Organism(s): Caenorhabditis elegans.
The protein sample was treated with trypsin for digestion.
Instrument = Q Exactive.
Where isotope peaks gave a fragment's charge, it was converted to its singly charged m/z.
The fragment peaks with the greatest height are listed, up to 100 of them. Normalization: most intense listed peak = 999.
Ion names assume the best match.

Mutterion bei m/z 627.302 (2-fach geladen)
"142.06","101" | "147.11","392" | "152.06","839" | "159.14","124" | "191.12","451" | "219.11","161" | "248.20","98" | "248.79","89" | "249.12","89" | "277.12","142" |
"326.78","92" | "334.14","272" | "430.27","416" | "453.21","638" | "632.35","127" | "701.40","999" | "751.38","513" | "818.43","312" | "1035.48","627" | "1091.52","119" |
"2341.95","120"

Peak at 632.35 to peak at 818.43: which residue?
They sit 186.08 apart, and that matches tryptophan (W) (residue mass 186.08).

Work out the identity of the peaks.
y1 +K (147.11), y4 +PSV (430.27), y6 +TT (632.35), y7 +W (818.43), y9 +GC(+57.02) (1035.48), b2 +AF (219.11), a2 (191.12)

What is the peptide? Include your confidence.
{"AFGC(+57.02)WTTPSVK": "99%"}

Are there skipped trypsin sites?
No missed sites.